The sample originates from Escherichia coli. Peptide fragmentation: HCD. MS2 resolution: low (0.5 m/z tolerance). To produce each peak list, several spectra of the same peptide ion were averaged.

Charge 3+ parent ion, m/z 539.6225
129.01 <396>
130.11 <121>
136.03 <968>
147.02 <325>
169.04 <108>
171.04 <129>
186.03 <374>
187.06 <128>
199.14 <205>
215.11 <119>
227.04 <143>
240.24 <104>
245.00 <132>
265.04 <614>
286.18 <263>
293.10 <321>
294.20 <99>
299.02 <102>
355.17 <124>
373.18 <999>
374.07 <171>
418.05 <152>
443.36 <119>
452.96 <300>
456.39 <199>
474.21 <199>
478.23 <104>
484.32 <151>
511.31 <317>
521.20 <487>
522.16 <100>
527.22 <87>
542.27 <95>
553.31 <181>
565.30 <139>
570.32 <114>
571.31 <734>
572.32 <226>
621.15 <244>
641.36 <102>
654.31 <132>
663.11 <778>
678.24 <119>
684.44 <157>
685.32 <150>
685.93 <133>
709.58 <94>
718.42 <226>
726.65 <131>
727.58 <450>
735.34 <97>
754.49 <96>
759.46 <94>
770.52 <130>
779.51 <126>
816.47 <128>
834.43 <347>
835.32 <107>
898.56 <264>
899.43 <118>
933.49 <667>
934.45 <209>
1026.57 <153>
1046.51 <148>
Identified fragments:
y(1)-H2O	129.01
imm(Y)	136.03
y(1)	147.02
a(2)	265.04
y(5) 2+	286.18
b(2)	293.10
y(3)-H2O	355.17
y(3)	373.18
y(3) M+1	374.07
y(4)	474.21
b(4)	478.23
y(5)-H2O	553.31
y(10) 2+	570.32
y(5)	571.31
y(12) 2+	663.11
y(6)	684.44
y(13) 2+	727.58
b(7)	834.43
b(7) M+1	835.32
y(8)	898.56
y(8) M+1	899.43
b(8)	933.49
b(8) M+1	934.45
y(9)	1026.57
b(9)	1046.51
Matches: {"YEGQIKDVLPTPEK": "confident"}
Modified residues: none | Theoretical neutral mass: 1615.8457 Da | Matched intensity: 59% | Cleavages seen: 11 of 13 | Source protein: Macrolide export protein MacA (macA, P75830) | Organism: Escherichia coli